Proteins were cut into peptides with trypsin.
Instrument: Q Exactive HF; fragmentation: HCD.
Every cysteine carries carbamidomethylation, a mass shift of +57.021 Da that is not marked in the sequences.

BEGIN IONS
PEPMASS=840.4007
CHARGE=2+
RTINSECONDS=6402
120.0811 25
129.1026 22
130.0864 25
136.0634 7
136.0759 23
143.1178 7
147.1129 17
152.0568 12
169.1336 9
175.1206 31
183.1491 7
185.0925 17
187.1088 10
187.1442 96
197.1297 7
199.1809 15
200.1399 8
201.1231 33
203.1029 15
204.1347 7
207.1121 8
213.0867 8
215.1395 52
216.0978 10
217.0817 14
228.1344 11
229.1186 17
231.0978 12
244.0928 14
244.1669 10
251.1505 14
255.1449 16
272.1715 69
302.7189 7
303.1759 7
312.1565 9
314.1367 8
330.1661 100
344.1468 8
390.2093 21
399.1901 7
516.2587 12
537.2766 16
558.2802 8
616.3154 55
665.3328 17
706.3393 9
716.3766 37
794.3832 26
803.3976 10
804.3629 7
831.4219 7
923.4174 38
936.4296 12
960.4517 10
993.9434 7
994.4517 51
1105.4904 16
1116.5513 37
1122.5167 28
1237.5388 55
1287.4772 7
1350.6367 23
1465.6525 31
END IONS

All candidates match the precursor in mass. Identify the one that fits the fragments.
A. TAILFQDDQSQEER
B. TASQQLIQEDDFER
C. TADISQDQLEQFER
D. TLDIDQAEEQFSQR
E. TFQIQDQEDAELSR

Option D, TLDIDQAEEQFSQR.

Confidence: 0.99
Ions assigned:
- immonium F, 120.0811
- y1, 175.1206
- a2, 187.1442
- b2-H2O, 197.1297
- int. LD-CO, 201.1231
- b2, 215.1395
- int. SQ, 216.0978
- int. LD, 229.1186
- int. DQ, 244.0928
- y2, 303.1759
- b3-H2O, 312.1565
- b3, 330.1661
- int. DID, 344.1468
- y3, 390.2093
- y4, 537.2766
- b5, 558.2802
- y5, 665.3328
- y6, 794.3832
- y7, 923.4174
- y8, 994.4517
- y9-NH3, 1105.4904
- y9, 1122.5167
- y10, 1237.5388
- y11, 1350.6367
- y12, 1465.6525